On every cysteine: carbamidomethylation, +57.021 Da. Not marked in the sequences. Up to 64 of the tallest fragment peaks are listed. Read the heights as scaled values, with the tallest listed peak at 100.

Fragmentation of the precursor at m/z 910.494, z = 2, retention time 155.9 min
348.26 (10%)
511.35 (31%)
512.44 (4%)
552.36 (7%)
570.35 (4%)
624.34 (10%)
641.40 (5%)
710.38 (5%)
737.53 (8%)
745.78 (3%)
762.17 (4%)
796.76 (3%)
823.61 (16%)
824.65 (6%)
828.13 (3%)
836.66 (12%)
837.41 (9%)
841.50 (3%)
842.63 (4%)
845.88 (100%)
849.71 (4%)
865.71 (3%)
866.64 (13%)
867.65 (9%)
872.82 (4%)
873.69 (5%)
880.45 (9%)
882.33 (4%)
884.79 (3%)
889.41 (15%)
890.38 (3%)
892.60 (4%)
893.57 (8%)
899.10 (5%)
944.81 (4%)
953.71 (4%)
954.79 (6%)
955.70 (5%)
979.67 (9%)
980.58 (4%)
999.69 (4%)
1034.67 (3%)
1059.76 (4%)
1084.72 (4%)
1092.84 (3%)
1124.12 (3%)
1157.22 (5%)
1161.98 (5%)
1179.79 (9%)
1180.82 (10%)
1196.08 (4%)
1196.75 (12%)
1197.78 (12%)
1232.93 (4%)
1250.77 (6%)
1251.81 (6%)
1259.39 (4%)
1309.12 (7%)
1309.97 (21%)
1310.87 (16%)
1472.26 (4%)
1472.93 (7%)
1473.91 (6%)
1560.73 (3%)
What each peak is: y(3) = 348.26, y(4) = 511.35, y(4) iso1 = 512.44, b(5)-H2O = 552.36, b(5) = 570.35, y(5) or b(6)-NH3 = 624.34, b(6) = 641.40, b(7)-H2O = 710.38, y(6) = 737.53, b(8)-H2O = 823.61, y(15)-H2O++ = 836.66, b(8) = 841.50, y(15)++ = 845.88, y(7) = 866.64, y(8) = 979.67, y(8) iso1 = 980.58, y(9) = 1092.84, y(10) = 1179.79, b(11) = 1196.75, y(11)-H2O = 1232.93, y(11) = 1250.77, y(11) iso1 = 1251.81, b(12) = 1309.97, b(12) iso1 = 1310.87, b(13) = 1472.93, b(13) iso1 = 1473.91
Interpretation: (+43.01)-SPQTLASLLELLYSNK
Estimated probability: 85%
Lower-ranked matches: none
Explained intensity: 62% | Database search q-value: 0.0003 | From protein: Probable enoyl-CoA hydratase (fadB, P94549) | Observed mass: 1818.973 Da

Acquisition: The sample was prepared from Bacillus subtilis subsp. subtilis str. 168. The peptides come from proteins digested with trypsin. Method used for fragmentation: CID. MS2 resolution: low (0.5 m/z tolerance).